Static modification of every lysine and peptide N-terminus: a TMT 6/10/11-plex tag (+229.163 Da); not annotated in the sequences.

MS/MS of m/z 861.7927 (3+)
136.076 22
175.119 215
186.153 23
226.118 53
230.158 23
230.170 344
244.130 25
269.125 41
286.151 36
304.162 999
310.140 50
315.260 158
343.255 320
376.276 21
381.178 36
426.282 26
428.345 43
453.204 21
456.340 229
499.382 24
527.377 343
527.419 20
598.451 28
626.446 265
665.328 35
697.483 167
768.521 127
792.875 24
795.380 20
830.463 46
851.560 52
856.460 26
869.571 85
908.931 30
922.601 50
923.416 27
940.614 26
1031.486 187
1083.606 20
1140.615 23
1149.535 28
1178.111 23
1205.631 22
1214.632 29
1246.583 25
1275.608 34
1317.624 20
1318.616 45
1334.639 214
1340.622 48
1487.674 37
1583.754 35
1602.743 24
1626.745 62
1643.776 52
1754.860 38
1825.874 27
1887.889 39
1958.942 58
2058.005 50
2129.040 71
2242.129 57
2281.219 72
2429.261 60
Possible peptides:
  LLAVAATAPPDAPSREEVFDER (99%)
Molecular formula: C111[13C]4H184N29[15N]O37; Theoretical neutral mass: 2582.3543 Da; Precursor error: +0.8 ppm; Explained intensity: 76%; Precursor neutral mass: 2582.356 Da; Residues whose order the peaks leave open: P9-D11, A12-R15, V18-D20
Ion assignments: 175.119 [y1 +R] | 304.162 [y2 +E] | 665.328 [y5 +VFD] | 923.416 [y7 +EE] | 1334.639 [y11] | 1643.776 [y14 +PPD] | 343.255 [b1 +L] | 456.340 [b2 +L] | 527.377 [b3 +A] | 626.446 [b4 +V] | 697.483 [b5 +A] | 768.521 [b6 +A] | 869.571 [b7 +T] | 940.614 [b8 +A] | 1140.615 [b20²⁺] | 286.151 [y2-H2O] | 453.204 [y7-H2O²⁺] | 1149.535 [y9-NH3] | 1246.583 [y10-NH3] | 1317.624 [y11-NH3] | 1626.745 [y14-NH3] | 851.560 [b7-H2O] | 922.601 [b8-H2O] | 315.260 [a1] | 428.345 [a2] | 499.382 [a3] | 598.451 [a4] | 226.118 [AAT-H2O internal] | 244.130 [AAT internal] | 310.140 [PPD internal] | 381.178 [APPD internal] | 230.170 [cleaved tag]

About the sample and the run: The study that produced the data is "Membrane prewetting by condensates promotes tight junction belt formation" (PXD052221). Sample origin: Canis lupus familiaris. The sample: strain: MDCK-II. Cleaved with trypsin. Acquired on Orbitrap Fusion Lumos.